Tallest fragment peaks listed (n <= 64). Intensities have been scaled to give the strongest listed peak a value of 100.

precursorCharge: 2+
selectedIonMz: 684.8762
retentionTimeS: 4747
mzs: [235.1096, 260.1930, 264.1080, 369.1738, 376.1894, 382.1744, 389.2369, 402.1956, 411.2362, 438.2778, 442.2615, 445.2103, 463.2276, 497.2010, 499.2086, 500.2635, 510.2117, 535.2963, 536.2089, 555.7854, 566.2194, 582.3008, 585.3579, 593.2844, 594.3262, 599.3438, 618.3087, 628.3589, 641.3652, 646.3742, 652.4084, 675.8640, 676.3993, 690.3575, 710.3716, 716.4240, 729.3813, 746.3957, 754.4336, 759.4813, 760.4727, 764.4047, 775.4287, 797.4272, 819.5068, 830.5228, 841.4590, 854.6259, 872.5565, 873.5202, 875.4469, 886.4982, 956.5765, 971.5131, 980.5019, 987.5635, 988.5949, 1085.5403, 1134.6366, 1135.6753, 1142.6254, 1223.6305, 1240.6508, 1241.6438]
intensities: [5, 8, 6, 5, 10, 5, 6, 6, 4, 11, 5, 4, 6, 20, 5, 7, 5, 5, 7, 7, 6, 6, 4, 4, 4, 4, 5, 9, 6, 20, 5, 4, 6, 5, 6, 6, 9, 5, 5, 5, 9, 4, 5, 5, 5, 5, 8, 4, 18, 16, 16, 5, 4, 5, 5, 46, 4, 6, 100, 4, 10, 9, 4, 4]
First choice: SFFDIIEKELK (near certain)
Mass error: +3.1 ppm
Explained intensity: 45%
Cleavages seen: 7 of 10
Source protein: DNA-binding transcriptional regulator, LysR family (SAMN05444388_10954, A0A1M5RXY0)
Location: 284-294
Stretches of unproven order: E7-K8, L10-K11
Matched peaks:
b2 235.1096
y2 260.1930
b3 382.1744
y3 389.2369
b4 497.2010
y5-H2O 628.3589
y10²⁺ 641.3652
y5 646.3742
precursor-H2O²⁺ 675.8640
y7 872.5565
b8 980.5019
y8 987.5635
y9 1134.6366

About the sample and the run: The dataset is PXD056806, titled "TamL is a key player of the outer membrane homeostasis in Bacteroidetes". The biological source of the sample is Flavobacterium johnsoniae. Peptides were produced with trypsin as the protease. Which instrument? timsTOF Pro.